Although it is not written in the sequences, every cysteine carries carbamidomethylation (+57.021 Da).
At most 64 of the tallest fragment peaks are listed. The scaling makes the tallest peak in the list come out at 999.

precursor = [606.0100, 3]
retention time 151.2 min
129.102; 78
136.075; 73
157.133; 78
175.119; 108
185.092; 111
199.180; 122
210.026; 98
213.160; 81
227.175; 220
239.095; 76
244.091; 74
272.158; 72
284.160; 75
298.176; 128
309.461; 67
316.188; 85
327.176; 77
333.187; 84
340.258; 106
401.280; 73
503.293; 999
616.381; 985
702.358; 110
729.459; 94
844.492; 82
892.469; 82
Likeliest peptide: TTLISTLNENILGLSAR
Reliability: probable
Runners-up: nothing close
Formula: C78H138N22O27; Theoretical neutral mass: 1815.0102 Da; Matched intensity: 75%; Cleavages seen: 7 of 16; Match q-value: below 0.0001; Source protein: Vacuolar H ATPase (vha-20, Q9XTY9); Measured neutral mass: 1815.008 Da
Labelled peaks:
129.102; 78 = ?
136.075; 73 = ?
157.133; 78 = ?
175.119; 108 = y1
185.092; 111 = b2-H2O
199.180; 122 = internal LI-CO
210.026; 98 = ?
213.160; 81 = ?
227.175; 220 = internal LI
239.095; 76 = ?
244.091; 74 = internal NE
272.158; 72 = internal LSA
284.160; 75 = ?
298.176; 128 = b3-H2O
309.461; 67 = ?
316.188; 85 = b3
327.176; 77 = ?
333.187; 84 = y3
340.258; 106 = ?
401.280; 73 = ?
503.293; 999 = y5
616.381; 985 = y6
702.358; 110 = ?
729.459; 94 = y7
844.492; 82 = b8
892.469; 82 = ?

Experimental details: The sample material stems from Caenorhabditis elegans. The sample: material: whole worms; extract: tryptic digest of worm lysate. Peptides were generated by digestion with trypsin. MS instrument: Q Exactive.